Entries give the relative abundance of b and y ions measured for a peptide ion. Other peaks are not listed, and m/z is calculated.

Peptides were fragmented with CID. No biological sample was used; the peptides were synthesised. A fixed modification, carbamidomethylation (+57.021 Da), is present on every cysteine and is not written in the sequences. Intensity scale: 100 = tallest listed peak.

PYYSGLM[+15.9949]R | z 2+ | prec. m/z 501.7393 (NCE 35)
[175.12,2%] = y1+; [261.12,33%] = b2+
[322.15,2%] = y2+; [371.68,1%] = y6++
[424.19,16%] = b3+; [435.24,3%] = y3+
[453.21,1%] = y7++; [492.26,30%] = y4+
[511.22,3%] = b4+; [579.29,35%] = y5+
[681.32,1%] = b6+; [742.36,100%] = y6+
[905.42,13%] = y7+

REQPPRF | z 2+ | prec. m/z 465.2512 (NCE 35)
[166.09,5%] = y1+; [286.15,27%] = b2+
[382.71,100%] = b6++; [414.21,55%] = b3+
[511.26,9%] = b4+; [516.29,27%] = y4+
[608.32,5%] = b5+; [644.35,32%] = y5+
[773.39,14%] = y6+

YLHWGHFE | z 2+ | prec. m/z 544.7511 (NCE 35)
[277.15,5%] = b2+; [295.13,18%] = y2+
[329.16,1%] = b5++; [397.69,8%] = b6++
[406.68,100%] = y6++; [414.21,24%] = b3+
[432.19,6%] = y3+; [463.22,18%] = y7++
[471.22,35%] = b7++; [489.21,13%] = y4+
[600.29,4%] = b4+; [657.31,3%] = b5+
[675.29,26%] = y5+; [794.37,25%] = b6+
[812.35,25%] = y6+

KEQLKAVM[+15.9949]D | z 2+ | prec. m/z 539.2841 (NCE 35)
[258.14,10%] = b2+; [281.08,66%] = y2+
[380.15,14%] = y3+; [386.20,14%] = b3+
[399.25,10%] = b7++; [410.72,7%] = y7++
[451.19,59%] = y4+; [472.77,69%] = b8++
[475.24,17%] = y8++; [499.29,48%] = b4+
[579.28,34%] = y5+; [627.38,59%] = b5+
[692.36,31%] = y6+; [698.42,17%] = b6+
[797.49,66%] = b7+; [820.42,48%] = y7+
[949.47,100%] = y8+

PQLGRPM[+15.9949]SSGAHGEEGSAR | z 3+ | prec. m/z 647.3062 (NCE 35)
[226.12,11%] = b2+; [333.19,2%] = y3+
[339.20,4%] = b3+; [390.21,14%] = y4+
[421.69,31%] = y8++; [442.23,1%] = b8++
[457.21,3%] = y9++; [485.74,5%] = b9++
[519.25,13%] = y5+; [529.24,3%] = y11++
[549.77,8%] = b11++; [552.33,6%] = b5+
[572.75,10%] = y12++; [618.30,43%] = b12++
[694.80,7%] = y14++; [705.32,54%] = y7+
[711.33,7%] = b14++; [772.85,2%] = y15++
[775.85,19%] = b15++; [796.41,1%] = b7+
[801.36,34%] = y16++; [804.37,2%] = b16++
[842.38,15%] = y8+; [847.88,4%] = b17++
[857.90,100%] = y17++; [883.45,6%] = b8+
[913.41,10%] = y9+; [921.93,21%] = y18++
[970.48,3%] = b9+; [1027.50,2%] = b10+
[1098.54,15%] = b11+

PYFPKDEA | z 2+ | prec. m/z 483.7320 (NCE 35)
[261.12,59%] = b2+; [334.12,2%] = y3+
[353.67,1%] = y6++; [374.69,2%] = b6++
[408.19,39%] = b3+; [439.21,17%] = b7++
[462.22,15%] = y4+; [505.24,3%] = b4+
[559.27,71%] = y5+; [633.34,3%] = b5+
[706.34,100%] = y6+; [748.37,5%] = b6+
[869.40,12%] = y7+; [877.41,4%] = b7+

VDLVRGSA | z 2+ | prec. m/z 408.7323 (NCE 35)
[177.09,1%] = y2+; [215.10,52%] = b2+
[234.11,4%] = y3+; [245.14,1%] = y5++
[301.68,16%] = y6++; [328.19,24%] = b3+
[359.20,6%] = y7++; [364.21,23%] = b7++
[390.21,40%] = y4+; [427.26,7%] = b4+
[489.28,43%] = y5+; [583.36,10%] = b5+
[602.36,100%] = y6+; [640.38,1%] = b6+
[717.39,16%] = y7+; [727.41,6%] = b7+

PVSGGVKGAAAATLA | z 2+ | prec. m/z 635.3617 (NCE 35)
[203.14,4%] = y2+; [304.19,4%] = y3+
[375.22,2%] = y4+; [412.73,4%] = b10++
[446.26,4%] = y5+; [448.25,4%] = b11++
[483.77,6%] = b12++; [497.27,6%] = b6+
[534.30,35%] = b13++; [590.84,100%] = b14++
[625.37,6%] = b7+; [753.43,4%] = b9+
[824.46,13%] = b10+; [895.50,21%] = b11+
[966.54,25%] = b12+; [1067.58,31%] = b13+

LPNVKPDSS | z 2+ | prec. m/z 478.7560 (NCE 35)
[193.08,1%] = y2+; [211.14,5%] = b2+
[325.19,2%] = b3+; [373.69,3%] = y7++
[382.72,4%] = b7++; [405.16,7%] = y4+
[422.21,100%] = y8++; [424.26,5%] = b4+
[426.23,3%] = b8++; [533.26,11%] = y5+
[552.35,3%] = b5+; [632.33,5%] = y6+
[746.37,17%] = y7+; [764.43,3%] = b7+
[843.42,6%] = y8+; [851.46,2%] = b8+